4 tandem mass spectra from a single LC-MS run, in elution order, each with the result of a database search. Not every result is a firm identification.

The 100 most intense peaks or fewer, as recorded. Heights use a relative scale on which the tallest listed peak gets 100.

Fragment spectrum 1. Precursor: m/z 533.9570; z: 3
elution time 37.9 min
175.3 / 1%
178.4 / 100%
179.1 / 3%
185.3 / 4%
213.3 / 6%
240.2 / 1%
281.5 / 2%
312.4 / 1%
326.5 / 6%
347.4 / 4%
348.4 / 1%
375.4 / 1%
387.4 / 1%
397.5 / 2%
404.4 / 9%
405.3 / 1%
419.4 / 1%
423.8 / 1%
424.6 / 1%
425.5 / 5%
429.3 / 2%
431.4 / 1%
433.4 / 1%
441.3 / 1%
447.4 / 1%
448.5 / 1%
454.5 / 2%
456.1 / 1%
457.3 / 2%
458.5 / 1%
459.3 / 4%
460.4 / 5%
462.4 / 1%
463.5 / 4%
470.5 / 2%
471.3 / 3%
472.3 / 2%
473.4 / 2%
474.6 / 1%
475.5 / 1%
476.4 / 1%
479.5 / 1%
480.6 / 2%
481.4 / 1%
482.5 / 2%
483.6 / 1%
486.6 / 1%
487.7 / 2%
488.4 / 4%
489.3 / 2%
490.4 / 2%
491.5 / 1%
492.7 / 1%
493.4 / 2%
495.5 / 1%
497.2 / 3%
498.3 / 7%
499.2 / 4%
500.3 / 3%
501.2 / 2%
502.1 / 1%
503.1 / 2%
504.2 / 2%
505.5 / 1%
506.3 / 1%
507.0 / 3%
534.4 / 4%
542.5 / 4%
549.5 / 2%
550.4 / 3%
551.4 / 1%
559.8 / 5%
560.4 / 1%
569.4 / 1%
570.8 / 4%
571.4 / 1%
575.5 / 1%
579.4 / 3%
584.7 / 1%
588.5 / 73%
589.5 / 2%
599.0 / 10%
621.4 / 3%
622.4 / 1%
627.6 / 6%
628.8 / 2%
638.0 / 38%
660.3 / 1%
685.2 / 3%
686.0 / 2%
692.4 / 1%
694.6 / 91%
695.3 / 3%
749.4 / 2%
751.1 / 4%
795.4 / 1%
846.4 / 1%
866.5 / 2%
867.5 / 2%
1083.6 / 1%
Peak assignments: y_2 = 347.4; y_3 = 404.4; y_5 = 588.5; y_12^2 = 638.0; y_13^2 = 694.6; y_14^2 = 751.1; b_2 = 213.3; b_3 = 326.5; b_4 = 425.5; b_10^2 = 507.0; b_11^2 = 542.5; b_12^2 = 599.0; b_13^2 = 627.6; y_11-H2O^2 = 579.4; a_2 = 185.3; a_4 = 397.5; y_3 iso1 = 405.3; y_5 iso1 = 589.5
Sequences that fit: {"VLLVGSGKEEALGD[Carbamidomethyl]R": "65%", "VLLVGSGKE[Carbamidomethyl]EALGDR": "20%"}
Positional isomers that this scan does not fully resolve.
Protein: Probable cytosol aminopeptidase (pepA, Q88P73)
Species: Pseudomonas putida

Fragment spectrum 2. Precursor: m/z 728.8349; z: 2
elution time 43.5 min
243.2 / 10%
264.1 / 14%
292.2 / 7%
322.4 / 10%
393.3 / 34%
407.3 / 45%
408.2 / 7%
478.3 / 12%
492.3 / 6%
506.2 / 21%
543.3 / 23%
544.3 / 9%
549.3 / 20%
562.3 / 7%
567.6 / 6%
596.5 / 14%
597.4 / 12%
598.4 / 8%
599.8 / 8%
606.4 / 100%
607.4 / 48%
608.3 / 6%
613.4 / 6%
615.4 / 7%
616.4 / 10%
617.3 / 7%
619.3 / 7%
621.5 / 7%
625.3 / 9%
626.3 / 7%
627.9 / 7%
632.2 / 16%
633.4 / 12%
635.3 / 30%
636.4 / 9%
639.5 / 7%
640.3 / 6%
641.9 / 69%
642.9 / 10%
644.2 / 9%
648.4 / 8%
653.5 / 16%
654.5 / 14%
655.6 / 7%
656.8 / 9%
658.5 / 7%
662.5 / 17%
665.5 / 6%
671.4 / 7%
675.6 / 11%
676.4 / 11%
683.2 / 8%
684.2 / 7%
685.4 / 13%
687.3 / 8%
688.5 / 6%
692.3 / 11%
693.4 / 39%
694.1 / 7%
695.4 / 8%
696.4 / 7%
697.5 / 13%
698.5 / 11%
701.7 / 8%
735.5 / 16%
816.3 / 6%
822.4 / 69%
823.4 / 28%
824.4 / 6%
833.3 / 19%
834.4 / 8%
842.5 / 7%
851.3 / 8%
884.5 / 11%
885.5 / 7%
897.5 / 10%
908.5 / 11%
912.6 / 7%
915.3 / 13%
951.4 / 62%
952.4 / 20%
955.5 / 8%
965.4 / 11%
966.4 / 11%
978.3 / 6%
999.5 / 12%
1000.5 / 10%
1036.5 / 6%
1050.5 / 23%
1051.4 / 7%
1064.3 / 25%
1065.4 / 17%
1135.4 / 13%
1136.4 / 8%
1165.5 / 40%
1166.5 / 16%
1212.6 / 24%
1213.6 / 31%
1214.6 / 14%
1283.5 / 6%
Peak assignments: y_3 = 393.3; y_4 = 492.3; y_5 = 549.3; y_6 = 606.4; y_7 = 735.5; y_8 = 822.4; y_9 = 951.4; y_10 = 1050.5; y_11 = 1165.5; b_2 = 292.2; b_3 = 407.3; b_4 = 506.2; b_5 = 635.3; b_7 = 851.3; b_8 = 908.5; b_9 = 965.4; b_10 = 1064.3; b_11 = 1135.4; b_7-H2O = 833.3; a_2 = 264.1; a_4 = 478.3; a_10 = 1036.5; b_3 iso1 = 408.2; y_6 iso1 = 607.4; b_5 iso1 = 636.4; y_8 iso1 = 823.4; b_7-H2O iso1 = 834.4; y_9 iso1 = 952.4; y_10 iso1 = 1051.4; b_10 iso1 = 1065.4; b_11 iso1 = 1136.4; y_11 iso1 = 1166.5
Sequences that fit: {"[Carbamidomethyl]-AYDVESEGGVAFR": "35%", "AYD[Carbamidomethyl]VESEGGVAFR": "20%"}
Positional isomers that this scan does not fully resolve.

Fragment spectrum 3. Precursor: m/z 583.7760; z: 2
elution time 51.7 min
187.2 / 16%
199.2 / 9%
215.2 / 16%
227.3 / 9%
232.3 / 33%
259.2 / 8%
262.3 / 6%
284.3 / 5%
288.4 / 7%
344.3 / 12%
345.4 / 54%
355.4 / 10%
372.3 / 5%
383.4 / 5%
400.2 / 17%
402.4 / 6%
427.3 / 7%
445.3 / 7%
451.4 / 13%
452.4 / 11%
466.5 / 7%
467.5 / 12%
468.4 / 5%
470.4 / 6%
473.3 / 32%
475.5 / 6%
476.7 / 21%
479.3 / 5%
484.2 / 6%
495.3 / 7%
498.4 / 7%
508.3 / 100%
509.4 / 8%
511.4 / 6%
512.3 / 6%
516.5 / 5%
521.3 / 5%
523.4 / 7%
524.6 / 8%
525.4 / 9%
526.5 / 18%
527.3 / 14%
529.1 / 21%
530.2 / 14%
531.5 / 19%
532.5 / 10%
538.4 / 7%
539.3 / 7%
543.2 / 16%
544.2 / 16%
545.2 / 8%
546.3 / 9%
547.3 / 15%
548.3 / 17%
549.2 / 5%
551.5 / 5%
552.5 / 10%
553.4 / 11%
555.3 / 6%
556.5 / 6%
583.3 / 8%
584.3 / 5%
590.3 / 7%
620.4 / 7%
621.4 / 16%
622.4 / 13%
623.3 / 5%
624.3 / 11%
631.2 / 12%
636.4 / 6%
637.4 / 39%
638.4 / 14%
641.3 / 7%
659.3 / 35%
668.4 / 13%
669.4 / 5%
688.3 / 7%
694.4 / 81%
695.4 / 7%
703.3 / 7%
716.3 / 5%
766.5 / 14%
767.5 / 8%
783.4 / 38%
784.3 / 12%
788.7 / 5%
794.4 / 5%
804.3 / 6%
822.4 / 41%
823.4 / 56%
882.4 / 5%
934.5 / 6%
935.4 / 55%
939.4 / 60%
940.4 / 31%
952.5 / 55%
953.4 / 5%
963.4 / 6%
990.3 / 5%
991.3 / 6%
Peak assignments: no ion series assigned
Sequences that fit: none found

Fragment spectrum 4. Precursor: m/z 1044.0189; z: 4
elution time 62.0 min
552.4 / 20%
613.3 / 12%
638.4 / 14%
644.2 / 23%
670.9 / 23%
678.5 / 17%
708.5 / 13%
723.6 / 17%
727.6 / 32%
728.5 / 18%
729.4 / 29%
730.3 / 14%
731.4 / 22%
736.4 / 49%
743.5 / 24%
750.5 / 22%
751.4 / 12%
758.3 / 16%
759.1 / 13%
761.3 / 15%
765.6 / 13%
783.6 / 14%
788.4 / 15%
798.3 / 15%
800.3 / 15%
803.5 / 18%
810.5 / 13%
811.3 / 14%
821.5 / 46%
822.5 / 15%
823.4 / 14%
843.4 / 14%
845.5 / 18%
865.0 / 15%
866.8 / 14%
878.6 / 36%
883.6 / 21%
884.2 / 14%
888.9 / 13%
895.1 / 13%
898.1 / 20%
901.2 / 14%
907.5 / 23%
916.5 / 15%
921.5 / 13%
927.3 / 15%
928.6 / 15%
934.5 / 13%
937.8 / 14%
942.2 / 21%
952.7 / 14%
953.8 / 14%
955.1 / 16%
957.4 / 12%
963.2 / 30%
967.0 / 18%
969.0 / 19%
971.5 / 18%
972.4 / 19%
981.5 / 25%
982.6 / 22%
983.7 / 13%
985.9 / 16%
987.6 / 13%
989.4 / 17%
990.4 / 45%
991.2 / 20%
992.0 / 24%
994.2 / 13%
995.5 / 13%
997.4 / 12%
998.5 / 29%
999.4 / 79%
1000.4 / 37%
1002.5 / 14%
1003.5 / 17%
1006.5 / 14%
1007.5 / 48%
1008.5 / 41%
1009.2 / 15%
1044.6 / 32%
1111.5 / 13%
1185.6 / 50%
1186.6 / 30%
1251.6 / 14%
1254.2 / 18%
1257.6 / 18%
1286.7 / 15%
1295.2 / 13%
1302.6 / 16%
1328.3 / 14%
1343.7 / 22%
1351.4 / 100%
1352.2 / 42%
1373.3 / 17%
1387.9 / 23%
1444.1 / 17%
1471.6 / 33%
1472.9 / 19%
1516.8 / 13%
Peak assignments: y_6 = 729.4; y_7 = 843.4; y_11 = 1185.6; y_12 = 1286.7; y_25^2 = 1302.6; y_26^2 = 1351.4; b_12 = 1257.6; b_14 = 1471.6; b_14^2 = 736.4; b_18^2 = 928.6; b_25^2 = 1295.2; y_6 iso1 = 730.3; y_11 iso1 = 1186.6
Sequences that fit: {"VIGVVGHFC[Carbamidomethyl]SSNTIPASEVYDEAGVIAITPGSTNPQVTER picked at isotope +1": "65%"}

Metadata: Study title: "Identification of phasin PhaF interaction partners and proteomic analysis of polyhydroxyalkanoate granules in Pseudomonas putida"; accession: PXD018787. Species of origin: Pseudomonas putida KT2440. Pull-down eluates or isolated PHA granules run briefly on SDS-PAGE, two gel slices trypsin-digested; nanoLC on Acclaim PepMap C18 (110 min gradient), LTQ-Orbitrap Velos positive mode, top-15 CID. Sample details: strain: KT2440; material: PHA granules; medium: M63 nitrogen-limited minimal medium with 15 mM sodium octanoate; time: 24 hours; extract: sucrose gradient granule isolation. The proteins were cleaved with trypsin. The instrument was LTQ Orbitrap Velos, and the fragmentation method was CID. Fragment m/z values are accurate only to about 0.5.